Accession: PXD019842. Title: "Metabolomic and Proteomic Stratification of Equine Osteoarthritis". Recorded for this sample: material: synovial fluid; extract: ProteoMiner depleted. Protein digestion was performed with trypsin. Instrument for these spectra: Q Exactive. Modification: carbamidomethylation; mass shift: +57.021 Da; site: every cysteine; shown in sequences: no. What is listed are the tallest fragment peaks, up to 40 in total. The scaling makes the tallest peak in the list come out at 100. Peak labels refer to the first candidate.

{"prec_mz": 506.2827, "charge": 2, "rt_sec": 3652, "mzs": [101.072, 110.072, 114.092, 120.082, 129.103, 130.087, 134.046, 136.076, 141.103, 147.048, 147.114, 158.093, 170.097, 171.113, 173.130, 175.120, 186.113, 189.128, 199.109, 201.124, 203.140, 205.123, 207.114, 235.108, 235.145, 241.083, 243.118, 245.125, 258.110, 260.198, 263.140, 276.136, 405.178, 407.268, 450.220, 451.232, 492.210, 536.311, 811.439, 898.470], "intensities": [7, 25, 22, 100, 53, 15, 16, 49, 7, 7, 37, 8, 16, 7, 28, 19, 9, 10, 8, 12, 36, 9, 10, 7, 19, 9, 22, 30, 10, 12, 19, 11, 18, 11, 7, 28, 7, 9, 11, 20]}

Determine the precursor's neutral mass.
The neutral mass is 1010.551 Da, from (m/z − 1.00728) × 2.

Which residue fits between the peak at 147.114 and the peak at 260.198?
Observed difference: 113.084. Matching residue: leucine or isoleucine (L/I). Residue mass: 113.084.

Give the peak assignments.
ion	m/z
y1+	147.11
y2+	260.20
y3+	407.27
y4+	536.31
y6+	811.44
y7+	898.47
b2+	201.12
y1-H2O+	129.10
y1-NH3+	130.09
a2+	173.13
internal FQE	405.18
internal SFQE	492.21
imm. Q	101.07
imm. F	120.08

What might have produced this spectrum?
LSFQEFLK, probability 99%